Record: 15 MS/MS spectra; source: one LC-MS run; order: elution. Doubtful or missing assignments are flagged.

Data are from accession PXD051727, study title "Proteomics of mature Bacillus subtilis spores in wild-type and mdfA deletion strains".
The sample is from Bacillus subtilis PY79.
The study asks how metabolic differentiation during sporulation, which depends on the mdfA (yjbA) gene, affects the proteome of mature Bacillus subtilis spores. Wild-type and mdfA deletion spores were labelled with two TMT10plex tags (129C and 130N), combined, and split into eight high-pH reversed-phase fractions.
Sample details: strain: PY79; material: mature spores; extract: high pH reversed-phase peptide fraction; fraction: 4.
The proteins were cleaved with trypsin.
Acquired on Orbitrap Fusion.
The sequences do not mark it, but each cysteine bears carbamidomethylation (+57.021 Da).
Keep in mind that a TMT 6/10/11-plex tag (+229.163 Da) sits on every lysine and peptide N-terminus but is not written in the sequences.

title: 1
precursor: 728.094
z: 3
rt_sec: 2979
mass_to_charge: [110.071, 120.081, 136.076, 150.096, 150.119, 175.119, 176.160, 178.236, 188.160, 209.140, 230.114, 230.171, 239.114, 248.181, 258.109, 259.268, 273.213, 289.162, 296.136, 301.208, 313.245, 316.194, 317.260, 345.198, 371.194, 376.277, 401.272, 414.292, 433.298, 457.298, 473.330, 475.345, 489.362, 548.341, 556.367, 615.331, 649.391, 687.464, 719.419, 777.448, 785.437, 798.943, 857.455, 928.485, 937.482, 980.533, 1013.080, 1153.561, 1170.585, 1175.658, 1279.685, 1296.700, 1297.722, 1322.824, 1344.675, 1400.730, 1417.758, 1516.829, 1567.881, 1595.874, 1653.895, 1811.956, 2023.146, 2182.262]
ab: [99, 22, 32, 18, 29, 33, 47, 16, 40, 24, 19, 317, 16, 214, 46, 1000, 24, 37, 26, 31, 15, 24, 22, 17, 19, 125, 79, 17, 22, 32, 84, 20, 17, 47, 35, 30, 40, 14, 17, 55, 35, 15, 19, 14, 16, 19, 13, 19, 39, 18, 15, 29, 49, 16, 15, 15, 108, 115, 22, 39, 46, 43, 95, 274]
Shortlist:
#1 AITQSESKYEIPK at M+1 [toss-up]
Ions assigned:
y1	376.277
y2	473.330
y7	1322.824
b1	301.208
b2	414.292
b10	1595.874
a1	273.213
a10	1567.881
Y immonium	136.076
whole tag	230.171

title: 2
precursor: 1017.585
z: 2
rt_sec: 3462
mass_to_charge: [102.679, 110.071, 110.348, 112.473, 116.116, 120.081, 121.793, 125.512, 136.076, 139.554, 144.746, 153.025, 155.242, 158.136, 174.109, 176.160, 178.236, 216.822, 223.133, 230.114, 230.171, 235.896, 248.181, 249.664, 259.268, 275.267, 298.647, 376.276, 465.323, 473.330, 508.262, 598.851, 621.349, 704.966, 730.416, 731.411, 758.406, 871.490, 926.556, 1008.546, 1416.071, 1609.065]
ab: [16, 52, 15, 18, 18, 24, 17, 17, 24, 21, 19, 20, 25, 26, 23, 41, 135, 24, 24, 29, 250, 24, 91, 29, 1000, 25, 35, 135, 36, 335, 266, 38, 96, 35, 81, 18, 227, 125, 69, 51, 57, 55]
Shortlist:
#1 YDIHIHVPEGAVPK at M+1 [near certain]
Modified residues: only the fixed ones | Calculated mass: 2032.1511 Da | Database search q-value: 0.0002 | Stretches of unproven order: Y1-D2, P8-V12
Ions assigned:
y1	376.276
y2	473.330
y7	926.556
b2	508.262
b3	621.349
b4	758.406
b5	871.490
b6	1008.546
H immonium	110.071
Y immonium	136.076
whole tag	230.171

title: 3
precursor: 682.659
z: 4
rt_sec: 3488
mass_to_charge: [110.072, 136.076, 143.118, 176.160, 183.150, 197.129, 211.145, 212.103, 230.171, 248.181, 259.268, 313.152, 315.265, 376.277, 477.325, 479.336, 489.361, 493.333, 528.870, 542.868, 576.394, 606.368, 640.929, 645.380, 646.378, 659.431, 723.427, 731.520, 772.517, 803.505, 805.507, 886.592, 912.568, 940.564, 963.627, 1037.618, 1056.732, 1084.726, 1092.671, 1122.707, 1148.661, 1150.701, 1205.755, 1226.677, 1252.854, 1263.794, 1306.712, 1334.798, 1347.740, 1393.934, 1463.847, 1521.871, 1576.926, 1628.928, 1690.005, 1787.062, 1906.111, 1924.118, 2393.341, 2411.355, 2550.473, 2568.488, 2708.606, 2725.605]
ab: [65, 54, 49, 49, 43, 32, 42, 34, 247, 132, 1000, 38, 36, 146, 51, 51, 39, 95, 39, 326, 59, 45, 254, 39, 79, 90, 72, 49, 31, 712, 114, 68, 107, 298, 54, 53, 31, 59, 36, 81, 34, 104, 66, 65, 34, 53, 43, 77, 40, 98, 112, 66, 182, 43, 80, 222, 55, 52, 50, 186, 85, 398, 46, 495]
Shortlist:
#1 TKDHPLIEELEKETK at M+1 [near certain]
Modified residues: only the fixed ones | Calculated mass: 2725.6037 Da | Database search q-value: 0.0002 | Stretches of unproven order: T1-D3
Ions assigned:
y1	376.277
y2	477.325
y3	606.368
y4	963.627
y5	1092.671
y6	1205.755
y7	1334.798
y8	1463.847
y9	1576.926
y10	1690.005
y11	1787.062
y12	1924.118
b3	803.505
b4	940.564
b5	1037.618
b6	1150.701
b7	1263.794
b9	1521.871
y12-H2O	1906.111
a4	912.568
a6	1122.707
H immonium	110.072
whole tag	230.171

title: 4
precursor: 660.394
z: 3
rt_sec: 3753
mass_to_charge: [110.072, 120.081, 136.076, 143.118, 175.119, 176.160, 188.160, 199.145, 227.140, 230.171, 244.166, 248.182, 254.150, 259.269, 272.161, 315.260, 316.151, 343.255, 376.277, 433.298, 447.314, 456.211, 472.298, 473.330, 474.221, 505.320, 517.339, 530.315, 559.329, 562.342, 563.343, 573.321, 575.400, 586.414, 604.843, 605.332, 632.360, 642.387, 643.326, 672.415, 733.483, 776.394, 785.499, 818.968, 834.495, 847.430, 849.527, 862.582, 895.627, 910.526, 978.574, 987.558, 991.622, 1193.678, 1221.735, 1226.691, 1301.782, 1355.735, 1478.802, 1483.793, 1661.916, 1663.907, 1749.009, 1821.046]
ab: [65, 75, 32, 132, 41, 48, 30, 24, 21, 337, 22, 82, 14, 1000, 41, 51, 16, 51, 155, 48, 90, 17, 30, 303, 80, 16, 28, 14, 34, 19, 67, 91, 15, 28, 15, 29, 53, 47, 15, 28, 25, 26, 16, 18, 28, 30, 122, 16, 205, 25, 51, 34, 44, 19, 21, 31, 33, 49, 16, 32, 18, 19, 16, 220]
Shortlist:
#1 IESILSDEKEK at M+1 [very likely]
Modified residues: only the fixed ones | Calculated mass: 1977.1603 Da | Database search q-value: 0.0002 | Stretches of unproven order: S6-D7
Ions assigned:
y1	376.277
y2	505.320
y3	862.582
y4	991.622
y6	1193.678
b1	343.255
b2	472.298
b3	559.329
b4	672.415
b5	785.499
b7	987.558
a1	315.260
whole tag	230.171

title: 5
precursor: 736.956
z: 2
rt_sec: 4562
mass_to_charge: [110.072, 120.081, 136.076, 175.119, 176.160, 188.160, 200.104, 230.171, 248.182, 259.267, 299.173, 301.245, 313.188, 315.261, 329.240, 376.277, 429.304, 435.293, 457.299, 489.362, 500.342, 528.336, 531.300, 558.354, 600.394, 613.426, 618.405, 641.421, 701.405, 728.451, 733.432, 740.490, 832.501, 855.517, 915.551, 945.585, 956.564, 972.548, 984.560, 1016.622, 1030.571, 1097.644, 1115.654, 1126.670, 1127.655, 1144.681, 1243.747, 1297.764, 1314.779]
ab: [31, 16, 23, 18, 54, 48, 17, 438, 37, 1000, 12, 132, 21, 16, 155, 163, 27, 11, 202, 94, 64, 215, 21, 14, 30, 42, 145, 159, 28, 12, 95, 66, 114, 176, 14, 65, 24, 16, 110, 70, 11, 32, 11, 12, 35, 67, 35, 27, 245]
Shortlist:
#1 VQAIVN[Deamidated]ELK [near certain]
Modified residues: deamidation on N6 | Calculated mass: 1471.9016 Da | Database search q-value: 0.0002 | Stretches of unproven order: none
Ions assigned:
y1	376.277
y2	489.362
y3	618.405
y4	733.432
y5	832.501
y6	945.585
y7	1016.622
y8	1144.681
b1	329.240
b2	457.299
b3	528.336
b4	641.421
b5	740.490
b6	855.517
b7	984.560
b8	1097.644
y3-H2O	600.394
y8-H2O	1126.670
y8-NH3	1127.655
a1	301.245
a2	429.304
a3	500.342
a4	613.426
a7	956.564
p-NH3^2	728.451
internal QA	200.104
internal QAI	313.188
whole tag	230.171

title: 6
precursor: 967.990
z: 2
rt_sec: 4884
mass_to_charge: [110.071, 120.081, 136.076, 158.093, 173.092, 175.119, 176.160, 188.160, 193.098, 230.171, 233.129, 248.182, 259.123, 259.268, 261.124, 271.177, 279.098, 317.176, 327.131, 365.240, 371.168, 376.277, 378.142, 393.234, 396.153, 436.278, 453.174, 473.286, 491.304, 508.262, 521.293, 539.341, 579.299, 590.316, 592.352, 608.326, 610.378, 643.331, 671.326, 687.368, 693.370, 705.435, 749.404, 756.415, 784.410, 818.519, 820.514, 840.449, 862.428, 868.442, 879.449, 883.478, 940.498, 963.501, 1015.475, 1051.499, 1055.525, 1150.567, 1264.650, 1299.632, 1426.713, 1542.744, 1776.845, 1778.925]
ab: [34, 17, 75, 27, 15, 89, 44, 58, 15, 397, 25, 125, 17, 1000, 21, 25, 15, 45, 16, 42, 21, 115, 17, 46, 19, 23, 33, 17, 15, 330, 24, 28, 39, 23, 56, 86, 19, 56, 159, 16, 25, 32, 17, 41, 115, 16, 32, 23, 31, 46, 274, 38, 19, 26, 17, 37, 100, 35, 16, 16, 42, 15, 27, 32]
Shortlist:
#1 YDYIVGDWGYGQLR at M+1 [near certain]
Modified residues: only the fixed ones | Calculated mass: 1932.9573 Da | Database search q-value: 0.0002 | Stretches of unproven order: G9-Y10, G11-L13
Ions assigned:
y1	175.119
y4	473.286
y6	693.370
y7	879.449
y9	1051.499
y10	1150.567
y12	1426.713
b1	393.234
b2	508.262
b3	671.326
b4	784.410
b5	883.478
b6	940.498
b7	1055.525
y1-NH3	158.093
y2-NH3	271.177
y7-NH3	862.428
a1	365.240
a3	643.331
a4	756.415
Y immonium	136.076
whole tag	230.171

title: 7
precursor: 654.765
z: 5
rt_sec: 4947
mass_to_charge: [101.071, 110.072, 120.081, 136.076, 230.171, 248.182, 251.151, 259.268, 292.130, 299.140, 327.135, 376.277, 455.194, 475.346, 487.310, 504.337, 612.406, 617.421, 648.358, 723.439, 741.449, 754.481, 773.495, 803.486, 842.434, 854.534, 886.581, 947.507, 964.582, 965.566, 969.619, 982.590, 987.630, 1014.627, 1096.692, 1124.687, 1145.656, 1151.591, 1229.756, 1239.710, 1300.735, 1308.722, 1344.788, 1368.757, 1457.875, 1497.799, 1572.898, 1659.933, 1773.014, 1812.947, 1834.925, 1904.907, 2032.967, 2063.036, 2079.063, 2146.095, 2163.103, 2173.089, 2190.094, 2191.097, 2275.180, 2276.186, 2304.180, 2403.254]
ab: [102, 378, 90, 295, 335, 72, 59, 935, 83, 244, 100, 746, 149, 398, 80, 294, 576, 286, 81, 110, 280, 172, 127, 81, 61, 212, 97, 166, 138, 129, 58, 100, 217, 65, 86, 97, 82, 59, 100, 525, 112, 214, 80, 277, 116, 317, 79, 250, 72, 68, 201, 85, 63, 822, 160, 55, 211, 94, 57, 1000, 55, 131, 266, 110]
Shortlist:
#1 KGELTHDEEISDLDQIVLHLQK with a sodium ion in place of a proton (+21.982 Da); the site is not settled [very likely]
Ions assigned:
y1	376.277
y2	504.337
y3	617.421
y4	754.481
y9	1344.788
y10	1457.875
y11	1572.898
y12	1659.933
y13	1773.014
b3	773.495
b4	886.581
b5	987.630
b6	1124.687
b7	1239.710
b8	1368.757
b9	1497.799
b12	1812.947
b14	2063.036
b15	2191.097
b16	2304.180
b17	2403.254
y2-NH3	487.310
b5-H2O	969.619
b15-H2O	2173.089
a6	1096.692
a15	2163.103
a16	2276.186
internal LH	251.151
Q immonium	101.071
H immonium	110.072
whole tag	230.171

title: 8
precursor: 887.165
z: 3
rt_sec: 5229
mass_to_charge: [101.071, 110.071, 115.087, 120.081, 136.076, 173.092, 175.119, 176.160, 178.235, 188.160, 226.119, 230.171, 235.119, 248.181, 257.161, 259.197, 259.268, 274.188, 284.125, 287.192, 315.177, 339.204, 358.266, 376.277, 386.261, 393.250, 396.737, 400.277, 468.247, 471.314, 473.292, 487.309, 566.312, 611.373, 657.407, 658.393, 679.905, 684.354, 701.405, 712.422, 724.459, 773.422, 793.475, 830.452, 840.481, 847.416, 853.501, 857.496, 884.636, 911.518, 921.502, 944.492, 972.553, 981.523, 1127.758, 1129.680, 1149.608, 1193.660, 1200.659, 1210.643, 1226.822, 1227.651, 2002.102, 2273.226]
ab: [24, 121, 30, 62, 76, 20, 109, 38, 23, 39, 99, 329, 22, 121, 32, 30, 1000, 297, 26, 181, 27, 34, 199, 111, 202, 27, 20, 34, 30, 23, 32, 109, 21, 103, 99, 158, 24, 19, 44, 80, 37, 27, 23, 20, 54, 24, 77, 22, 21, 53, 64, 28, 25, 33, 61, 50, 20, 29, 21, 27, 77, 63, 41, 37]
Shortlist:
#1 GVPQIEVSFDIDKN[Deamidated]GIVN[Deamidated]VR [likely]
#2 GVPQIEVSFDIDKN[Deamidated]GIVNVR at M+1 [long shot]
The 1 Da shift has two readings: isotope or deamidation.
Ions assigned (best match):
y1	175.119
y2	274.188
y6	658.393
y7	773.422
y10^2	679.905
b1	287.192
b2	386.261
b4	611.373
b5	724.459
b6	853.501
b14	2002.102
b18^2	1193.660
y2-NH3	257.161
a1	259.197
a2	358.266
internal PQI	339.204
internal PQIE	468.247
internal DIDK	701.405
Q immonium	101.071
F immonium	120.081
whole tag	230.171

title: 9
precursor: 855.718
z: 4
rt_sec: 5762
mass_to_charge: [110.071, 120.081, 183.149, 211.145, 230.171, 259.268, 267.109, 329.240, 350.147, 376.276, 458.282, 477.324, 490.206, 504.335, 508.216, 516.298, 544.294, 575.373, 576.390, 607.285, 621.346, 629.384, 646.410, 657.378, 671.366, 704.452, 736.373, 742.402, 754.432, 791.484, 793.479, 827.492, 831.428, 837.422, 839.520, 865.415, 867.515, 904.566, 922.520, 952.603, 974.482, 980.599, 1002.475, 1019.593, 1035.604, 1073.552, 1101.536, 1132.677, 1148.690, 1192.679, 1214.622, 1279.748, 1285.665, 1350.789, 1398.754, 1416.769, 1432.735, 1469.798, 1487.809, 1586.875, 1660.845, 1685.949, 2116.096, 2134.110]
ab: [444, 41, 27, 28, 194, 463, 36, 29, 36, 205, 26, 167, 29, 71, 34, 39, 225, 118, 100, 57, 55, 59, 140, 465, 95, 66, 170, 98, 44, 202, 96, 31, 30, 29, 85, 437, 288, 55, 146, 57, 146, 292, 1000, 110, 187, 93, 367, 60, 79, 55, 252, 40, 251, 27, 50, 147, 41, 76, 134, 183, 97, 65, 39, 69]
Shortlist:
#1 EGQLPLLPDHSAVVFDEGHLLEFAAQK at M+1 [near certain]
Modified residues: only the fixed ones | Calculated mass: 3417.8338 Da | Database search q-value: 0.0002 | Stretches of unproven order: E1-Q3, P8-D9, H10-S11, F15-G18
Ions assigned:
y1	376.276
y2	504.335
y3	575.373
y4	646.410
y5	793.479
y6	922.520
y7	1035.604
y8	1148.690
b3	544.294
b4	657.378
b5	754.432
b6	867.515
b7	980.599
b9	1192.679
b11	1416.769
b12	1487.809
b13	1586.875
b14	1685.949
b18	2134.110
y4-NH3	629.384
b11-H2O	1398.754
b12-H2O	1469.798
b18-H2O	2116.096
a3	516.298
a6	839.520
a7	952.603
internal LP-CO	183.149
internal LP	211.145
internal PDH	350.147
internal PDHSA	508.216
internal PDHSAV	607.285
H immonium	110.071
F immonium	120.081
whole tag	230.171

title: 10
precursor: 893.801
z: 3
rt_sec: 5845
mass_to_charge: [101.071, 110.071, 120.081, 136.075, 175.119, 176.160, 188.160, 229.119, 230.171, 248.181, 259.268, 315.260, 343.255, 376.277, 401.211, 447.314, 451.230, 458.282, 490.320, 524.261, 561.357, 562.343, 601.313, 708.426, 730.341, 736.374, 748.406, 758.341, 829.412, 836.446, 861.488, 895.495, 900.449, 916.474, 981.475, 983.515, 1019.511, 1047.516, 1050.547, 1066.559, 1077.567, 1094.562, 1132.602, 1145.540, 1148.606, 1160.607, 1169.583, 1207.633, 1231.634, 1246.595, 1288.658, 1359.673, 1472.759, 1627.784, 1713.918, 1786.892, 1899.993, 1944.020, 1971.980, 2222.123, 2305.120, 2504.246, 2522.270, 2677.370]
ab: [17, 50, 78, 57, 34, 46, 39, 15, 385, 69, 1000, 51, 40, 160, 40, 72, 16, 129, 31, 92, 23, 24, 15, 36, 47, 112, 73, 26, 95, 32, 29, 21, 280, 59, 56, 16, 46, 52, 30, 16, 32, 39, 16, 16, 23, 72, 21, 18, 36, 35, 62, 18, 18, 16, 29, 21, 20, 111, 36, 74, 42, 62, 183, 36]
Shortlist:
#1 LDYDTSGLLLLTNDGEFANK and a sodium ion in place of a proton (+21.982 Da), position not fixed by the fragments [very likely]
Ions assigned:
y1	376.277
y2	490.320
y3	561.357
y4	708.426
y6	916.474
y8	1145.540
y9	1246.595
y10	1359.673
y11	1472.759
y16	1944.020
y18	2222.123
b1	343.255
b2	458.282
b4	736.374
b7	981.475
b8	1094.562
b9	1207.633
b16	1971.980
a1	315.260
a8	1066.559
F immonium	120.081
Y immonium	136.075
whole tag	230.171

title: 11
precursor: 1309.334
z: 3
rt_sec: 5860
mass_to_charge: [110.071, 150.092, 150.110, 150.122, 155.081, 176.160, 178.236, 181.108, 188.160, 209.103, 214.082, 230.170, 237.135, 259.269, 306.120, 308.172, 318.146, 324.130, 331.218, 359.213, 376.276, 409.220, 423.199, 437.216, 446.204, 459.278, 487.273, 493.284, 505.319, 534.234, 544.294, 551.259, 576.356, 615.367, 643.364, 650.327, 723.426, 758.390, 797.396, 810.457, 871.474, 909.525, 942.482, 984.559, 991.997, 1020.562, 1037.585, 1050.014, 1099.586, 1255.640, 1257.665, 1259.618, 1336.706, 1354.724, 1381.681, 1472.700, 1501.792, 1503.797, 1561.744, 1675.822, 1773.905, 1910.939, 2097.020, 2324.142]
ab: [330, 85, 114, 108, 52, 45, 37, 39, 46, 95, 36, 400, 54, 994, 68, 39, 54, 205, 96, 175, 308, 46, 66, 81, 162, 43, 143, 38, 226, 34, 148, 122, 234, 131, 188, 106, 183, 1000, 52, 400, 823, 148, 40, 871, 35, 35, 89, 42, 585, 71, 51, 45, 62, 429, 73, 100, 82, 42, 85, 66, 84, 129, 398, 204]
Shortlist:
#1 EQGVDLIDCSSGALVHADINVFPGYQVSFAEK at M+2 [very likely]
Modified residues: only the fixed ones | Calculated mass: 3922.9817 Da | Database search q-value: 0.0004 | Stretches of unproven order: S10-A13, L14-V15, A17-D18, I19-N20, G24-Y25
Ions assigned:
y1	376.276
y2	505.319
y3	576.356
y4	723.426
y5	810.457
y6	909.525
y7	1037.585
y9	1257.665
y10	1354.724
y11	1501.792
b1	359.213
b2	487.273
b3	544.294
b4	643.364
b5	758.390
b6	871.474
b7	984.559
b8	1099.586
b9	1259.618
b13	1561.744
b15	1773.905
b16	1910.939
b18	2097.020
b20	2324.142
y7-NH3	1020.562
y10-H2O	1336.706
b12-H2O	1472.700
a1	331.218
a2	459.278
a4	615.367
internal PG	155.081
internal HA-CO	181.108
internal HA	209.103
internal VH	237.135
internal VHA	308.172
internal PGY	318.146
internal HAD	324.130
internal VHAD	423.199
internal HADI	437.216
internal PGYQ	446.204
H immonium	110.071
whole tag	230.170

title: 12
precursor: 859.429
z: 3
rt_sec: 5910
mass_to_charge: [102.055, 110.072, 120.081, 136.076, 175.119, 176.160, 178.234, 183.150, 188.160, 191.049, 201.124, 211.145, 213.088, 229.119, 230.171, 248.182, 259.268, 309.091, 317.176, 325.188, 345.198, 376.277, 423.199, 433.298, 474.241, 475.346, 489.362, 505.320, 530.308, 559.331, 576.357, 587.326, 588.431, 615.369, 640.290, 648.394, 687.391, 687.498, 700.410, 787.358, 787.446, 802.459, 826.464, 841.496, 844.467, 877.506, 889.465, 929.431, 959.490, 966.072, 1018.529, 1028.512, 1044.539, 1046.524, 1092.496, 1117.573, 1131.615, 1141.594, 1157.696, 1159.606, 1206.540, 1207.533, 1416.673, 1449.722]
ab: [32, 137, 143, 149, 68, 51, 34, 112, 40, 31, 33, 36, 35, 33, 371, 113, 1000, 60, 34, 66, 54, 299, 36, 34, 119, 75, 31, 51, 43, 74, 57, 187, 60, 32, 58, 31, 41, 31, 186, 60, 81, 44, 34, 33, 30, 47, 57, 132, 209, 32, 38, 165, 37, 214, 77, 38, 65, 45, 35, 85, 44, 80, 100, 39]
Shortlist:
#1 DEILSGDSLPINYAAFSACFR at M+1 [near certain]
Modified residues: only the fixed ones | Calculated mass: 2574.2627 Da | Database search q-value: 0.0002 | Stretches of unproven order: P10-I11, S17-F20
Ions assigned:
y1	175.119
y5	640.290
y6	787.358
y8	929.431
y9	1092.496
y10	1206.540
y12	1416.673
b1	345.198
b2	474.241
b3	587.326
b4	700.410
b5	787.446
b6	844.467
b7	959.490
b8	1046.524
b9	1159.606
b8-H2O	1028.512
b9-H2O	1141.594
a3	559.331
a8	1018.529
a9	1131.615
internal PIN	325.188
E immonium	102.055
F immonium	120.081
Y immonium	136.076
whole tag	230.171
y10 13C	1207.533

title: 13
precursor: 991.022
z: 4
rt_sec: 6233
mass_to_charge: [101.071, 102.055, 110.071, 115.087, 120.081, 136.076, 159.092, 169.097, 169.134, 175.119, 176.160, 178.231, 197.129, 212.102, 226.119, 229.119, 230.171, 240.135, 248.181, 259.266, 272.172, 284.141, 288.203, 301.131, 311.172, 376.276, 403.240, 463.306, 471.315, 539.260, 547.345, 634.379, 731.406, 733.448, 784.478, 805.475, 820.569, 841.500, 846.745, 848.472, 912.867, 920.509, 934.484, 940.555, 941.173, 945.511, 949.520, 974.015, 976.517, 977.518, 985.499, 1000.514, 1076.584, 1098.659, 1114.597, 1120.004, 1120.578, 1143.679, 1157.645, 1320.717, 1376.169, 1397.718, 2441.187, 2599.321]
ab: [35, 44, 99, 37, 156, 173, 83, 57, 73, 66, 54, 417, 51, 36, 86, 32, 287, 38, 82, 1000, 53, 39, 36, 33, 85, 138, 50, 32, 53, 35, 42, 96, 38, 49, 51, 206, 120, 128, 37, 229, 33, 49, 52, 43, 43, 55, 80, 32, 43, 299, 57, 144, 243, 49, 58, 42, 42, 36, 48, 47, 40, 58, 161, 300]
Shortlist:
#1 GLAYVDEVPVNWCPALGTVLAN[Deamidated]EEVIDGKSER at M+1 [very likely]
Modified residues: deamidation on N22 | Calculated mass: 3959.0392 Da | Stretches of unproven order: G1-A3, P9-C13, P14-L16, T18-I26, G28-E31
Ions assigned:
y1	175.119
y5	805.475
y5^2	403.240
y6	920.509
y15^2	945.511
y16^2	974.015
y19^2	1114.597
b3	471.315
b4	634.379
b5	733.448
b6	848.472
b7	977.518
b8	1076.584
a7	949.520
internal PVN	311.172
E immonium	102.055
Y immonium	136.076
W immonium	159.092
whole tag	230.171

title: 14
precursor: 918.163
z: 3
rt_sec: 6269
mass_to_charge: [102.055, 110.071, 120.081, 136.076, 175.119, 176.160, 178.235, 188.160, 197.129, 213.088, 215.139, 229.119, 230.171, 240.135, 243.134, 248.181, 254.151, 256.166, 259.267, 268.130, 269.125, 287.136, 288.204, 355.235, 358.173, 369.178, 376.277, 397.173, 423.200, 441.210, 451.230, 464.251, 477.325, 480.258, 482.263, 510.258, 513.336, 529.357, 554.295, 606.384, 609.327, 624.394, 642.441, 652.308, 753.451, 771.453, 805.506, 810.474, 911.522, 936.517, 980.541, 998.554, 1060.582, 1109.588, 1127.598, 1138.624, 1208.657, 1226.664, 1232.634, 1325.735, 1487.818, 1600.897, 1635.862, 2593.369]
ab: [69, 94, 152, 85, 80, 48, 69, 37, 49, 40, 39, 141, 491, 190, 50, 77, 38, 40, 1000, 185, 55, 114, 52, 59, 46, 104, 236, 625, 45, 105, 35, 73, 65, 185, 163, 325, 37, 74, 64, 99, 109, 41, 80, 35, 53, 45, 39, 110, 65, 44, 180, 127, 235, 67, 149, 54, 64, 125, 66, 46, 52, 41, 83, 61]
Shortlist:
#1 SVLLYPVNELISSEIAVASPELR plus an aluminium ion in place of three protons (+23.958 Da), site not determined [long shot]
Ions assigned:
y1	175.119
y2	288.204
y3	441.210
b3	529.357
b4	642.441
b5	805.506
E immonium	102.055
Y immonium	136.076
whole tag	230.171

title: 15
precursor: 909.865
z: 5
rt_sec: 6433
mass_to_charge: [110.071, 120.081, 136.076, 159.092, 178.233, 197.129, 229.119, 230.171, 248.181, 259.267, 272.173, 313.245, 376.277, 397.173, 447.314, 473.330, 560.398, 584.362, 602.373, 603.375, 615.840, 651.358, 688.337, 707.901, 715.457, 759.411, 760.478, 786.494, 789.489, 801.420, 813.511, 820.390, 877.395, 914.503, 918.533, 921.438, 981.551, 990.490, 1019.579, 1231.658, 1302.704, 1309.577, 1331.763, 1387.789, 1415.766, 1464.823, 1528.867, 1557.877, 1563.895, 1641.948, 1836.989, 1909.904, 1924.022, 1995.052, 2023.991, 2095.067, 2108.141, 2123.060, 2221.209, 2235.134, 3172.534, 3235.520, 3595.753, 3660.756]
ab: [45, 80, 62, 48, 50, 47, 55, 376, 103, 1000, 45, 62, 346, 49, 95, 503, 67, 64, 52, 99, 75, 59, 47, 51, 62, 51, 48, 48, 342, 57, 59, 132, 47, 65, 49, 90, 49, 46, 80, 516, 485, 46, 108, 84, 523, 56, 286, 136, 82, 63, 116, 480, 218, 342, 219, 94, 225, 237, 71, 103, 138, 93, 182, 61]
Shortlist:
#1 DTTTGDTLCDEKDLVILESM[Oxidation]EFPEPVIDVAIEPK with a sodium ion in place of a proton (+21.982 Da) (unlocalised) [toss-up]
Ions assigned:
y1	376.277
y2	473.330
y3	602.373
y4	715.457
y5	786.494
y12	1557.877
b6	820.390
b7	921.438
b10	1309.577
b14	2023.991
b15	2123.060
b28	3660.756
y3-H2O	584.362
a15	2095.067
F immonium	120.081
whole tag	230.171